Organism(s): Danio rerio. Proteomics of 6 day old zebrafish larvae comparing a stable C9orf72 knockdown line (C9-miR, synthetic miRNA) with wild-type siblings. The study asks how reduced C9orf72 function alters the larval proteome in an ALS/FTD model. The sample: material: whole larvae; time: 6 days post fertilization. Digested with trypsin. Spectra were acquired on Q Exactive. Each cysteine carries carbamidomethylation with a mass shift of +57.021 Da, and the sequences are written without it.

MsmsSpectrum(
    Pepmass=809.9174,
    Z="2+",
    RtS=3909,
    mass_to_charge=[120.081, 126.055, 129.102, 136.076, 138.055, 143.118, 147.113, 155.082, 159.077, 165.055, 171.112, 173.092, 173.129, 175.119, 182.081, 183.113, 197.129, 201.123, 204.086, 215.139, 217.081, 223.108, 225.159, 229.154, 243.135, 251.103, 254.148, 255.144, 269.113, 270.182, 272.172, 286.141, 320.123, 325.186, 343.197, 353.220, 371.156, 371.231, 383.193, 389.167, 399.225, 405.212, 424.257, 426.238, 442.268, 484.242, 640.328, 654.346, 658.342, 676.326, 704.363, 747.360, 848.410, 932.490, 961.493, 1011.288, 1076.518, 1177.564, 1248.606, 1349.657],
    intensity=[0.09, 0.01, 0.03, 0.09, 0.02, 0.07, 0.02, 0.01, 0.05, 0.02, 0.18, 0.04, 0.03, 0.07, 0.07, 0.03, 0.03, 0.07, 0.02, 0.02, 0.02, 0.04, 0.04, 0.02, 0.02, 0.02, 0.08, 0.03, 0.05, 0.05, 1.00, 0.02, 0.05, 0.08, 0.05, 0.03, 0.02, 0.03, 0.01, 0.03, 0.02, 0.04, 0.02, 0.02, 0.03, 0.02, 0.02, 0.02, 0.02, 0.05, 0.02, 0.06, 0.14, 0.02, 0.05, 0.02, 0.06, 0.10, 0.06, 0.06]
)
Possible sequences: {"VAVTATDITASTTDPR": "99%"}
Chemical formula: C67H115N19O27
Monoisotopic mass: 1617.8210 Da
Explained intensity: 72%
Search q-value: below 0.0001
Measured neutral mass: 1617.820 Da
Peak assignments:
143.118  a2
155.082  TA-H2O internal
159.077  AS internal
171.112  b2
173.092  TA internal
173.129  VT-CO internal
175.119  y1
183.113  VT-H2O internal
197.129  IT-H2O internal
201.123  VT internal
215.139  IT internal
217.081  TD internal
255.144  y2-NH3
270.182  b3
272.172  y2
343.197  AVTA internal
353.220  b4-H2O
371.231  b4
389.167  TATD internal
424.257  b5-H2O
442.268  b5
640.328  b7-H2O
658.342  b7
676.326  y6
747.360  y7
848.410  y8
961.493  y9
1076.518  y10
1177.564  y11
1248.606  y12
1349.657  y13